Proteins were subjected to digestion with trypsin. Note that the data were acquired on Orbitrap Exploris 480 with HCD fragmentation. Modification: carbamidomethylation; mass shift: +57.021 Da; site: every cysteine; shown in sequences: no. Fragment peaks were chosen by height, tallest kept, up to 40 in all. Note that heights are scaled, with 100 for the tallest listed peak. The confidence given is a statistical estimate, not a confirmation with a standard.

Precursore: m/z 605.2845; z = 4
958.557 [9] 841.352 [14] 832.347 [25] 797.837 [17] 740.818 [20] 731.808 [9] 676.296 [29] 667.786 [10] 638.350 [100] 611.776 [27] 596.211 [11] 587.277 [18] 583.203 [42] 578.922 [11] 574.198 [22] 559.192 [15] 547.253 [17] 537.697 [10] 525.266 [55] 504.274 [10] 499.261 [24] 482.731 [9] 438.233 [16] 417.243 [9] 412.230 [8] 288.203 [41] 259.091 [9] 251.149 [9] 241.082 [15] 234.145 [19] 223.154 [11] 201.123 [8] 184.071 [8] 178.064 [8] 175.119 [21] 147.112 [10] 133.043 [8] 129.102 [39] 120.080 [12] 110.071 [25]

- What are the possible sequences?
  KQGQHQQEEEEEGGSVLSGFSK - 0.99

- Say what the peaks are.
  m/z 638.350: y6
m/z 525.266: y5
m/z 129.102: y1-18
m/z 676.296: b11^2
m/z 611.776: b10^2
m/z 832.347: b15-18^2
m/z 110.071: imm H
m/z 740.818: b12^2
m/z 234.145: y2
m/z 547.253: b9^2
m/z 797.837: b14^2
m/z 438.233: y4
m/z 241.082: int. EE-18
m/z 841.352: b15^2
m/z 120.080: b2-18^2
m/z 147.112: y1
m/z 667.786: b11-17^2
m/z 482.731: b8^2
m/z 731.808: b12-18^2
m/z 259.091: int. EE
m/z 201.123: int. LS

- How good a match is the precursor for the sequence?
  Computed m/z 605.2847, giving -0.3 ppm error.

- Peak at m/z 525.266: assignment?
  m/z 525.266 corresponds to y5, i.e. the last 5 residues (SGFSK), charge 1+.